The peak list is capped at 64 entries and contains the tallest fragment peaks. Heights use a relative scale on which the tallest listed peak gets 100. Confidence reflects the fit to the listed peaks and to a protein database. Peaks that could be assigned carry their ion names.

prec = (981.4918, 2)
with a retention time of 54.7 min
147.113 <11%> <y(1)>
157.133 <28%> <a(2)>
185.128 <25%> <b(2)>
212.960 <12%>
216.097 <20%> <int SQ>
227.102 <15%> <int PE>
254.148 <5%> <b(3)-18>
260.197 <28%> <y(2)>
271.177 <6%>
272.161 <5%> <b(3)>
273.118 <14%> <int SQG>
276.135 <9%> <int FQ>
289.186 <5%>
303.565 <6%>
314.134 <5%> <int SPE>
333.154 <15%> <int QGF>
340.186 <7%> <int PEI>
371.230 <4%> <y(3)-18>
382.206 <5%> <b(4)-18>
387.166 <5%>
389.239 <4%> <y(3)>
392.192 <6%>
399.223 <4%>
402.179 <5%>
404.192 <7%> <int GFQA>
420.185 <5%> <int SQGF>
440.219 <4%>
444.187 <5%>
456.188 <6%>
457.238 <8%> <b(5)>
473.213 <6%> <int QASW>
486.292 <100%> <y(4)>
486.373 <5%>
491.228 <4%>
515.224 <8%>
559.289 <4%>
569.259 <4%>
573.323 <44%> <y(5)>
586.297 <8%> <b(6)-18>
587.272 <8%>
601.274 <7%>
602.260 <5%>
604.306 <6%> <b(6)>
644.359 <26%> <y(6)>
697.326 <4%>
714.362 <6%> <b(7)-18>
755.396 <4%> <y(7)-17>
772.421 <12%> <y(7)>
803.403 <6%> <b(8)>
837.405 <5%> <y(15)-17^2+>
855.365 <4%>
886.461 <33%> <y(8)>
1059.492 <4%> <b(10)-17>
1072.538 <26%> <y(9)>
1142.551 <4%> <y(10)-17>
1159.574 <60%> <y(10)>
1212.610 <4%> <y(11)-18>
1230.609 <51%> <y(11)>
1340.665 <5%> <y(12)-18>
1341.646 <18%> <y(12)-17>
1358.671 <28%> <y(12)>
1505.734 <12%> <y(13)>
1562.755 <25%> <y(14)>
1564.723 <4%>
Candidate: ALSQGFQASWNQASPEIK, probability 99%
Formula: C87H132N24O28; Precursor error: +2.4 ppm; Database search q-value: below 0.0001; Protein: Retinol dehydrogenase 16 (all-trans) (RDH16, A0A3Q1N166)

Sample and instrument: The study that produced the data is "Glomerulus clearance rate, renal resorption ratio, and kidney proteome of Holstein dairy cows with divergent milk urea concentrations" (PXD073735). Sampled organism(s): Bos taurus. Digestion of the proteins employed trypsin. Analysis was carried out on Q Exactive HF.